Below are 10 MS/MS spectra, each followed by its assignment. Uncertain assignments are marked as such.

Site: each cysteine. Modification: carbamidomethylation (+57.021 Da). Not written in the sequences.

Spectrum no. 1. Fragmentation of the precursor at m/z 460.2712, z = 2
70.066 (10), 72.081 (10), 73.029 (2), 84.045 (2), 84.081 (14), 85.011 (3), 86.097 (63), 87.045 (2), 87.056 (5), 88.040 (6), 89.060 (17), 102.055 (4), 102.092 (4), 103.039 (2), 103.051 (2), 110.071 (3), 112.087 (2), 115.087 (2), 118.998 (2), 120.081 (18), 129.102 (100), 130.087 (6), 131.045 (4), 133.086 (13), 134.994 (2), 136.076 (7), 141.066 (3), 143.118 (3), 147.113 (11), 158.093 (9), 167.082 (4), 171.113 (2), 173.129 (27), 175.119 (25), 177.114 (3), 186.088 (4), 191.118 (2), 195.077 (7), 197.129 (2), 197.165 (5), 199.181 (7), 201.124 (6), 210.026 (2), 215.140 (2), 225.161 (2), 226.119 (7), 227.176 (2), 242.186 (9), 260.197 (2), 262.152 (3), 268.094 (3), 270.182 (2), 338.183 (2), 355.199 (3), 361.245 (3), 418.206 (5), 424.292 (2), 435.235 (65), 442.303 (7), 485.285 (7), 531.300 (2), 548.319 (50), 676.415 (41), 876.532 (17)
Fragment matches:
175.12,y(1) +R
338.18,y(2) +Y
435.24,y(3) +P
548.32,y(4) +L
676.42,y(5) +K
131.05,b(1) +[Carbamyl]-S
158.09,y(1)-NH3
418.21,y(3)-NH3
226.12,b(2)-H2O
355.20,b(3)-NH3
103.05,a(1)
242.19,internal LK
70.07,imm. P
84.08,imm. K-NH3
86.10,imm. L/I
112.09,imm. R-NH3
136.08,imm. Y
Rank 1: [Carbamyl]-SLKLPYR (probable)
Molecular formula: C42H70N12O11
Calculated mass: 918.5287 Da
Error: -0.9 ppm
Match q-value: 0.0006
Order not shown by the fragments: none

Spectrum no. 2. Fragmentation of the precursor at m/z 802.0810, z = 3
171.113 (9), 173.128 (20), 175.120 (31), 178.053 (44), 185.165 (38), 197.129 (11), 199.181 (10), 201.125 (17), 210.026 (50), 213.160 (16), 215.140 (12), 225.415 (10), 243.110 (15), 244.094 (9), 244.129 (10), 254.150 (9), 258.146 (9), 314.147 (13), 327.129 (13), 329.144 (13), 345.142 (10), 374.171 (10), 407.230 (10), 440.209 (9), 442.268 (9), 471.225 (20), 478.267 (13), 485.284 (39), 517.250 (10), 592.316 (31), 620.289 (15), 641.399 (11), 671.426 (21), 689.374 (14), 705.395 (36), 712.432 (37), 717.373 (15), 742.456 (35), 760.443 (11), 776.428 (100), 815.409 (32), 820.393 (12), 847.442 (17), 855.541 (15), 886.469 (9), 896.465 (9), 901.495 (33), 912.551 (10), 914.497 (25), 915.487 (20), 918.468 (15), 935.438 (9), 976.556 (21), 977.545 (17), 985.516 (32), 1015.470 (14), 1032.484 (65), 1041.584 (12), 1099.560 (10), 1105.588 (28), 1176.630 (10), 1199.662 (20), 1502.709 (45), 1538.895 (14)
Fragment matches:
407.23,y(3) +M[Oxidation]IK
478.27,y(4) +A
592.32,y(5) +N
705.40,y(6) +I
776.43,y(7) +A
976.56,y(9) +SI
1105.59,y(10) +E
1176.63,y(11) +A
213.16,b(2) +VI
815.41,b(7)
914.50,b(8) +V
985.52,b(9) +A
1099.56,b(10) +N
641.40,y(6)-CH4SO
712.43,y(7)-CH4SO
912.55,y(9)-CH4SO
896.47,b(8)-H2O
185.17,a(2)
Rank 1: VIDKTEEVANQ[Deamidated]AESIAINAM[Oxidation]IK (likely) / VIDKTEEVAN[Deamidated]QAESIAINAM[Oxidation]IK (unlikely) / VIDKTEEVANQAESIAINAM[Oxidation]IK selected as M+1 (unlikely)
Either deamidation, or the instrument picked a heavier isotope.

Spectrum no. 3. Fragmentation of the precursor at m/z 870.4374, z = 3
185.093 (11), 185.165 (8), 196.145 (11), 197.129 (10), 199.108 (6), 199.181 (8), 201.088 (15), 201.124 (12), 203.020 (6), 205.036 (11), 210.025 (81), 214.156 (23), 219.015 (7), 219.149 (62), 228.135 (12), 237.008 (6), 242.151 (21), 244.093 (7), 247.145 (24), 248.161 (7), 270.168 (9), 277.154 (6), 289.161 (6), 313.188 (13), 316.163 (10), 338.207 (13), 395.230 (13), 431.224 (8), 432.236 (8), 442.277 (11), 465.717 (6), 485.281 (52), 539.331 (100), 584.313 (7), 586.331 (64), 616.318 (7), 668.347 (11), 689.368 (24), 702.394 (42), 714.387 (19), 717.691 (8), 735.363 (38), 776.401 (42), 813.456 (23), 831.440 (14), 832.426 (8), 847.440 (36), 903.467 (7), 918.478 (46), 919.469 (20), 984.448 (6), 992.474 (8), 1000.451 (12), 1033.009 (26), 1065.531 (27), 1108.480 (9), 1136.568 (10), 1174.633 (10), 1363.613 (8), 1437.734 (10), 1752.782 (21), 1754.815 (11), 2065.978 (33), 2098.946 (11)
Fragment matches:
248.16,y(2) +TK
395.23,y(3) +F
735.36,y(6) +PNE
1108.48,y(9) +EED
242.15,b(2) +QL
338.21,b(3)-NH3
214.16,a(2)
Rank 1: QLLGVDANTLM[Oxidation]SLKEEDPNEFTK selected as M+1 (possible) / QLLGVDAN[Deamidated]TLM[Oxidation]SLKEEDPNEFTK (unlikely)
Either deamidation, or the instrument picked a heavier isotope.

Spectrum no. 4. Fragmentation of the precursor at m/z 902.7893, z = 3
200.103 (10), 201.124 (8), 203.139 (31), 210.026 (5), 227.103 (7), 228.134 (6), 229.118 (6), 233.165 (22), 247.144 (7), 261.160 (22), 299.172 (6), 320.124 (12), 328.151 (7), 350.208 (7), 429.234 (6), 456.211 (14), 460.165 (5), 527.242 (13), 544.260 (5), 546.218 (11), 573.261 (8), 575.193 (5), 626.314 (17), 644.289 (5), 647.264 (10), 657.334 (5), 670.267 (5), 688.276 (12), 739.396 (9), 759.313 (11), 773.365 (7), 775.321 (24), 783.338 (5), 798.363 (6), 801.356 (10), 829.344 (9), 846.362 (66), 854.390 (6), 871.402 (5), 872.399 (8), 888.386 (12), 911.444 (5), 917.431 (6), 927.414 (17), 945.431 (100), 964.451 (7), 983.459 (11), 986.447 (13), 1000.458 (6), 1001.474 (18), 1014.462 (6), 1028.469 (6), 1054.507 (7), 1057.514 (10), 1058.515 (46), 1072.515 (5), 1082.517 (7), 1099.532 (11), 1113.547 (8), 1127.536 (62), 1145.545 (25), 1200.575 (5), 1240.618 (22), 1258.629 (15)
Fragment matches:
203.14,y(2) +LA
350.21,y(3) +F
320.12,b(3) +FGD
546.22,b(5) +PE
647.26,b(6) +T
775.32,b(7) +Q
846.36,b(8) +A
945.43,b(9) +V
1058.52,b(10) +L
1145.55,b(11) +S
1258.63,b(12) +L
829.34,b(8)-NH3
927.41,b(9)-H2O
1127.54,b(11)-H2O
1240.62,b(12)-H2O
917.43,a(9)
200.10,internal QA
201.12,internal LS
227.10,internal PE
228.13,internal QV
229.12,internal LD
233.17,internal FL-CO
247.14,internal VF
261.16,internal FL
299.17,internal QAV
328.15,internal PET
429.23,internal SLLD
456.21,internal PETQ
460.17,internal DDQT
527.24,internal PETQA
626.31,internal PETQAV
Rank 1: FGDPETQAVLSLLDDQTDLAQVFLA (probable)
Molecular formula: C121H188N28O42
Calculated mass: 2705.3436 Da
Error: +0.9 ppm
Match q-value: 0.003
Order not shown by the fragments: F1-D3, P4-E5, L13-V22, L24-A25

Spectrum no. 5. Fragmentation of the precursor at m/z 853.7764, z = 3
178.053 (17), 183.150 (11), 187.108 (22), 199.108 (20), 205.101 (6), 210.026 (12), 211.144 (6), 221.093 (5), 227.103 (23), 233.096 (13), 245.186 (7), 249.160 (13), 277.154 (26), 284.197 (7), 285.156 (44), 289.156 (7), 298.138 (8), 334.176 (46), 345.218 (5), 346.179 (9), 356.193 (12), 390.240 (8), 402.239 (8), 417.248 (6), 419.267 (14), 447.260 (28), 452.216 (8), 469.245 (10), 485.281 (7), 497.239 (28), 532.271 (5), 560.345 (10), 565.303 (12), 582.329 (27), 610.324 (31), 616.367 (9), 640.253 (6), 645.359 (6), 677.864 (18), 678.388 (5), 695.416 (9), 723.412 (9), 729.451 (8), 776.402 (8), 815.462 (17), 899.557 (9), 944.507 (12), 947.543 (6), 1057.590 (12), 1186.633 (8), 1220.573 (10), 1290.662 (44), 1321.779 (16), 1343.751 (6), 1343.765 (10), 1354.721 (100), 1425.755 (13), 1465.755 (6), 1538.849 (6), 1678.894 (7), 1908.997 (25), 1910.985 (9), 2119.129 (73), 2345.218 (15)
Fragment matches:
616.37,y(5)
729.45,y(6) +L
899.56,y(8) +GL
1343.75,y(12)
1678.89,y(15) +FTS
1909.00,y(17) +TE
2119.13,y(19) +PI
2345.22,y(21) +PE
187.11,a(2)
Rank 1: DVPEPITEFTSPPLDGLLLENIK plus a sodium ion in place of a proton (+21.982 Da), site not determined (possible)

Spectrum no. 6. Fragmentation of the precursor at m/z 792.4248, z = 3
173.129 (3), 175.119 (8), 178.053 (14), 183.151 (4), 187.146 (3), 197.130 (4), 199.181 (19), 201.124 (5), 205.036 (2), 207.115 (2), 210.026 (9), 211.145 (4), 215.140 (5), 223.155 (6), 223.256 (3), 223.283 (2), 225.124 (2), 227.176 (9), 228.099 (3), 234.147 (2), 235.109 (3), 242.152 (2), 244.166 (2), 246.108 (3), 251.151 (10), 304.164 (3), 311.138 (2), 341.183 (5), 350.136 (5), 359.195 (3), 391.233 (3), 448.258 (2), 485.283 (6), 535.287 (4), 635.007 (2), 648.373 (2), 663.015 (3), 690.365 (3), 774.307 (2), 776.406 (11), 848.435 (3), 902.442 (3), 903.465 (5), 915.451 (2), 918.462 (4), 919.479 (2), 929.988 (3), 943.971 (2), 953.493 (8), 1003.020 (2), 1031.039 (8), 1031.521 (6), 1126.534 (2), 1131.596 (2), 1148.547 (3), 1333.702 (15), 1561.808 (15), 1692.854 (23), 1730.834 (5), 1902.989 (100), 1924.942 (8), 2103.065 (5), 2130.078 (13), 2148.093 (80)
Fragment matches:
175.12,y(1) +R
1561.81,y(14)
1692.85,y(15) +M
903.47,y(16)++ +I
1902.99,y(17) +P
1031.04,y(19)++ +GT
2148.09,y(20) +S
227.18,b(2) +LL
2130.08,y(20)-H2O
199.18,a(2)
173.13,internal LS-CO
183.15,internal PI-CO
187.15,internal TL-CO
197.13,internal TL-H2O
201.12,internal LS
211.15,internal PI
215.14,internal TL
228.10,internal SGT-H2O
246.11,internal SGT
359.20,internal LSGT
Rank 1: LLSGTPIMSTMTPNRVTLTGQR selected as M+1 (probable)
Molecular formula: C100H176N30O32S2
Calculated mass: 2373.2508 Da
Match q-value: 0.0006
Order not shown by the fragments: G4-T5, S9-Q21

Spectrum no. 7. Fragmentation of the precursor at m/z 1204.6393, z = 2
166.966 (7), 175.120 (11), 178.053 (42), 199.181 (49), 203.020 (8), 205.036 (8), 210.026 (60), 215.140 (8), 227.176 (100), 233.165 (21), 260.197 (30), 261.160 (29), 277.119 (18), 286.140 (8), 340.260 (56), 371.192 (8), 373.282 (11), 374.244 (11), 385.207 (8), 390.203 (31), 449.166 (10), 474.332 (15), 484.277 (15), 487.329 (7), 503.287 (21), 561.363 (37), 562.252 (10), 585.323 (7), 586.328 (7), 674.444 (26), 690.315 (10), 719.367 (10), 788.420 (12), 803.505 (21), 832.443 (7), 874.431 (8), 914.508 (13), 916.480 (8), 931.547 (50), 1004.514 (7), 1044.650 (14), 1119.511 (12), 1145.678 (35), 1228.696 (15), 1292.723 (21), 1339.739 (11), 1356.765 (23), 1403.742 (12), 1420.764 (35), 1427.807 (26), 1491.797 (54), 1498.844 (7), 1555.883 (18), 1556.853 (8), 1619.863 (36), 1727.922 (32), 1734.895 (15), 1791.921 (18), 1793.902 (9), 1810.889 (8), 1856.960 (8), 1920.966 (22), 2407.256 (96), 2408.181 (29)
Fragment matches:
260.20,y(2) +LK
373.28,y(3) +I
474.33,y(4) +T
561.36,y(5) +S
674.44,y(6) +L
931.55,y(8) +QE
1145.68,y(10) +TI
1292.72,y(11) +M[Oxidation]
1420.76,y(12) +Q
1491.80,y(13) +A
1619.86,y(15) +GA
1734.90,y(16) +D
1791.92,y(17) +G
1920.97,y(18) +E
227.18,b(2) +LI
340.26,b(3) +L
487.33,b(4) +F
788.42,b(7) +EGD
916.48,b(9) +GA
914.51,y(8)-NH3
1403.74,y(12)-NH3
1427.81,y(13)-CH4SO
1498.84,y(14)-CH4SO
1727.92,y(17)-CH4SO
1856.96,y(18)-CH4SO
199.18,a(2)
215.14,internal TI
233.17,internal LF-CO
261.16,internal LF
277.12,internal FE
371.19,internal IQE
374.24,internal ILF
390.20,internal LFE
449.17,internal FEGD
484.28,internal IQEL
503.29,internal ILFE
Rank 1: LILFEGDGAAQM[Oxidation]TIQELSTILK selected as M+1 (confident)
Molecular formula: C107H179N25O35S
Calculated mass: 2406.2716 Da
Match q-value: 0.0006
Order not shown by the fragments: G8-A9, T13-I14, Q15-E16, L21-K22

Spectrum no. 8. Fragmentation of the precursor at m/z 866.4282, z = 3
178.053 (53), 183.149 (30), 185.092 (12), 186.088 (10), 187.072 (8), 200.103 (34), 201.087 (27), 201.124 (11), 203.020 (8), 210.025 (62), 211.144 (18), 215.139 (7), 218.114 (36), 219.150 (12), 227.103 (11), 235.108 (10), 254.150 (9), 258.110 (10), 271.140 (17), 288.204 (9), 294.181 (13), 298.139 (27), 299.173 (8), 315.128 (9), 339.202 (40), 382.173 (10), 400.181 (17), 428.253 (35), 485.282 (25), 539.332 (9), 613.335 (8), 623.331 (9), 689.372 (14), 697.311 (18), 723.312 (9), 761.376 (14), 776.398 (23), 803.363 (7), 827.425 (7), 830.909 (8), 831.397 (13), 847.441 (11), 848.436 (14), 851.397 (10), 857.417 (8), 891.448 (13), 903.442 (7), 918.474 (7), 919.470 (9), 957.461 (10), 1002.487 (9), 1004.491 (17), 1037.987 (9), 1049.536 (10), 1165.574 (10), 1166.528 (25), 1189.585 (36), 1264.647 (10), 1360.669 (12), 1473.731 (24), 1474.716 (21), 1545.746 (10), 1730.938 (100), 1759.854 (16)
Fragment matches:
218.11,y(2) +QA
428.25,y(4) +PL
827.43,y(8)
235.11,b(2) +YA
723.31,b(6)
851.40,b(7) +K
1166.53,b(10) +PM[Oxidation]A
1473.73,b(13) +PPL
200.10,y(2)-H2O
201.09,y(2)-NH3
Rank 1: YAAW[Dioxidation]QAKPM[Oxidation]APPLPEAPSSQPLQA (unlikely)

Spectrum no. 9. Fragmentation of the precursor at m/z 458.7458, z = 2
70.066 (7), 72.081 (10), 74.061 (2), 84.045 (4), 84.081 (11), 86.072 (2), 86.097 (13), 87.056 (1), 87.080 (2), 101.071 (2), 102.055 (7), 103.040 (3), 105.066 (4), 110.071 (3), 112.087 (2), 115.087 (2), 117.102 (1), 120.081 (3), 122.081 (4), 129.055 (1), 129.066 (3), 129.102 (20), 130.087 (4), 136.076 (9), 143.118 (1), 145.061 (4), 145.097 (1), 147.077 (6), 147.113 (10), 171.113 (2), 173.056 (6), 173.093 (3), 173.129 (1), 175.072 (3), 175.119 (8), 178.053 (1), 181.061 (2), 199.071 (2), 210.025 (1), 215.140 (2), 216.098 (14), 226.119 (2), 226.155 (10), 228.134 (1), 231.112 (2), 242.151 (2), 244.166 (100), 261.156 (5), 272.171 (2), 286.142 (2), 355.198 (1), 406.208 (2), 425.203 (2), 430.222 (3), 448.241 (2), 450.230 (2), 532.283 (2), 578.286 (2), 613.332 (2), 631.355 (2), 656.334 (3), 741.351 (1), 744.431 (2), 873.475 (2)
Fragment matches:
147.11,y(1) +K
261.16,y(2) +N
532.28,y(4) +RD
631.36,y(5) +V
744.43,y(6) +L
173.06,b(1) +[Carbamyl]-E
286.14,b(2) +L
656.33,b(5) +VRD
129.10,y(1)-H2O
130.09,y(1)-NH3
613.33,y(5)-H2O
145.06,a(1)
450.23,p-NH3++
72.08,imm. V
84.05,imm. E-H2O
84.08,imm. K-NH3
86.10,imm. L/I
87.06,imm. N
102.06,imm. E
112.09,imm. R-NH3
Rank 1: [Carbamyl]-ELVRDNK (likely)

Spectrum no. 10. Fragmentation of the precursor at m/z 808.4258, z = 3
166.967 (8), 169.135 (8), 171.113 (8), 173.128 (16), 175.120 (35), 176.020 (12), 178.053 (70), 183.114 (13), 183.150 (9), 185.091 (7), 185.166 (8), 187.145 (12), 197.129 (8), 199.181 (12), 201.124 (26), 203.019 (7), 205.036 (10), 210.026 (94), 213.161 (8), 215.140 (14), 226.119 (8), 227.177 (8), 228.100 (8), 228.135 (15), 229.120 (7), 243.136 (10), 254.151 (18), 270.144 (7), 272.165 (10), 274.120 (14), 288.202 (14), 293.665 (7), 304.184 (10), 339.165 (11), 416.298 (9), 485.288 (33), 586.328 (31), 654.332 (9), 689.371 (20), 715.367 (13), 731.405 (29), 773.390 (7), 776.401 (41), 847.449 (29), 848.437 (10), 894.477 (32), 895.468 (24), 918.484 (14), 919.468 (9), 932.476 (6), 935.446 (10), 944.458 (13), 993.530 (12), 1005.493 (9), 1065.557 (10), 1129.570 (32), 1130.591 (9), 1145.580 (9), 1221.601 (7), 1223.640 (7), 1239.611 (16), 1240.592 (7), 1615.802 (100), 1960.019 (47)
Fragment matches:
175.12,y(1) +R
731.41,y(7)
894.48,y(8) +Y
993.53,y(9) +V
1130.59,y(10) +H
171.11,b(2) +GL
586.33,b(6)
293.67,b(6)++
935.45,b(9) +DSF
1145.58,b(11) +PI
715.37,b(13)++ +FH
272.17,a(3)
Rank 1: GLETGKDSFPIFHVYPTSSLAR selected as M+1 (likely)

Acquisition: Species listed for the study: Chlamydomonas reinhardtii and Saccharomyces cerevisiae. The peptides result from digestion with trypsin. Analysis was carried out on Q Exactive HF. Charge deconvolution was applied to those fragments whose charge was readable.